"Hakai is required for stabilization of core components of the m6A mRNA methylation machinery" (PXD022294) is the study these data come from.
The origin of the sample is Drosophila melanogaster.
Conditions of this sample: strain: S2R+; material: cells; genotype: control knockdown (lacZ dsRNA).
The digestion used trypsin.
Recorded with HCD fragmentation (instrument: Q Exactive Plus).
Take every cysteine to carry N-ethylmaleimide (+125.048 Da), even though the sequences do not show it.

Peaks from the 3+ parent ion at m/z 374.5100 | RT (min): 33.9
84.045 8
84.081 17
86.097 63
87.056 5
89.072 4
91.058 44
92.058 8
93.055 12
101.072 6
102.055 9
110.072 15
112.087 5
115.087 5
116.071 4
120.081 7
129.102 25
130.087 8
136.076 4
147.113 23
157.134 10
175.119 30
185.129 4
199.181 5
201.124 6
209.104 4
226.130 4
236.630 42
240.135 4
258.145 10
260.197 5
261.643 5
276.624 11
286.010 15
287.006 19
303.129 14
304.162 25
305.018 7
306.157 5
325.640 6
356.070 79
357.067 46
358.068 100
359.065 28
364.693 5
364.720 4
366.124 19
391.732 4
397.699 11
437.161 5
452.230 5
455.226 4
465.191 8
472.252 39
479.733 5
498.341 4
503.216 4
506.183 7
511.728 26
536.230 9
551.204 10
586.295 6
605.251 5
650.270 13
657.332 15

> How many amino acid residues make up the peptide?
It has 9 residues.

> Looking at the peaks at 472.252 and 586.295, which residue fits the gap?
Subtraction gives 114.043, which matches the residue mass of asparagine (N) (114.043).

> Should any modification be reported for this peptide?
No modification to report.

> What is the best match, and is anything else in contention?
VCHANPAER
ID confidence: 99%
Not ruled out: nothing close

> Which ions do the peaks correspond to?
ion	m/z
imm. E-H2O	84.05
imm. N	87.06
imm. E	102.06
imm. H	110.07
imm. R-NH3	112.09
y1	175.12
y4 2+	236.63
y2	304.16
b5 2+	325.64
y7 2+	397.70
internal-CHA	437.16
y4-NH3	455.23
b3	465.19
y4	472.25
y8-NH3 2+	503.22
y8 2+	511.73
b4	536.23
internal-CHAN	551.20
y5	586.30
b5	650.27
y6	657.33

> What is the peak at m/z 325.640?
The ion at m/z 325.640 is b5 2+, corresponding to the first 5 residues (VCHAN), charge 2+.

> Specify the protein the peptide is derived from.
Coatomer subunit beta (betaCOP, P45437), residues 232 to 240.

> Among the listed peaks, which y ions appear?
y1, y2, y4, y5, y6, y7 and y8.